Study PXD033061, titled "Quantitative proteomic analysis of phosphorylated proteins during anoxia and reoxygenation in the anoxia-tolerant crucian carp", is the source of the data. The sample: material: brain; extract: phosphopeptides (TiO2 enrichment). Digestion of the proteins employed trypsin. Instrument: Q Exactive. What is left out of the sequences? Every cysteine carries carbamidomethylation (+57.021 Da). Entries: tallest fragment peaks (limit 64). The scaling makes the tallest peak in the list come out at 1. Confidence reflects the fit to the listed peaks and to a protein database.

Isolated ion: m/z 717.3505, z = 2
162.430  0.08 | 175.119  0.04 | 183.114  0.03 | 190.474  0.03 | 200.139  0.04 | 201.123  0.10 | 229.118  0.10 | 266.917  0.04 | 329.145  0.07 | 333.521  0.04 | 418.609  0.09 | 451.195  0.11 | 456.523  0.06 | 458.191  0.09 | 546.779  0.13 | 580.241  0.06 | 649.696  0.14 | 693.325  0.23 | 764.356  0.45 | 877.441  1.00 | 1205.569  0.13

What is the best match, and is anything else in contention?
VEDNVLALECSGK
Match confidence: confident

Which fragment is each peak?
y4 451.195, y5 580.241, y6 693.325, y7 764.356, y8 877.441, y11 1205.569, b2 229.118, b4 458.191, a2 201.123, DNV internal 329.145

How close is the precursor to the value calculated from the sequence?
That is an error of -0.2 ppm, since the calculated m/z is 717.3507.

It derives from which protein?
LOW QUALITY PROTEIN: microtubule-associated protein 1B-like (LOC113043216, A0A6P6JFQ4, Carassius auratus), residues 2782 to 2794 (shared; other genes: 1).

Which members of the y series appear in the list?
y4, y5, y6, y7, y8 and y11.

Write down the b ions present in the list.
b2 and b4.